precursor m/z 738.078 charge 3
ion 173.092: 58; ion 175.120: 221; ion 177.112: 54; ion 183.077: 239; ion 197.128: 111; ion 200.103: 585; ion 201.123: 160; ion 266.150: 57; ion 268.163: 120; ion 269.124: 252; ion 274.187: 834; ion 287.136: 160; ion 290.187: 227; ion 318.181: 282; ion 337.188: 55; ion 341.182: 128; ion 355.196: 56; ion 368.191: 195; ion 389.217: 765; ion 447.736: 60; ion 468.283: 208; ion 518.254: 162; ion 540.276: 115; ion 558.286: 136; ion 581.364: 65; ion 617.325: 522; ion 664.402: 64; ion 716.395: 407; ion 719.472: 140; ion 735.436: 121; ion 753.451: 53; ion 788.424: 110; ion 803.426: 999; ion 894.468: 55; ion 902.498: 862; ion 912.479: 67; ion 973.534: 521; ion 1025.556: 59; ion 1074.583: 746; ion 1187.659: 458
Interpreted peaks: y7 = 803.426, y8 = 902.498, y2 = 274.187, y3 = 389.217, y10 = 1074.583, b2 = 200.103, y5 = 617.325, y9 = 973.534, y11 = 1187.659, y6 = 716.395, b3-H2O = 269.124, b2-NH3 = 183.077, y1 = 175.120, internal PVSAI = 468.283, b4-H2O = 368.191, y4 = 518.254, b3 = 287.136, internal VT = 201.123, b6 = 558.286, internal APV = 268.163, b6-H2O = 540.276, internal PV = 197.128, b10 = 912.479, internal PVSAII = 581.364, b11 = 1025.556, internal TA = 173.092, internal APVS = 355.196, b10-H2O = 894.468
Putative peptide: AQSVTAPVSAIITAVSVVEDVR (high, 99%)
Elemental formula: C96H166N26O33
Theoretical neutral mass: 2211.2111 Da
Bonds covered: 15 of 21
Precursor neutral mass: 2211.212 Da
Residues whose order the peaks leave open: A1-Q2, V4-A6, P7-A10

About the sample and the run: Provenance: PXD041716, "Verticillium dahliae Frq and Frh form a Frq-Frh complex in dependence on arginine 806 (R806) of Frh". Taxon: Verticillium dahliae JR2. Sample conditions: strain: JR2; material: mycelium; medium: simulated xylem medium; time: 2 days; extract: GFP pull-down eluate. Protein cleavage by trypsin. The peptides were measured on Q Exactive HF. Fragment m/z values are singly charged equivalents where a charge could be assigned, and as recorded otherwise.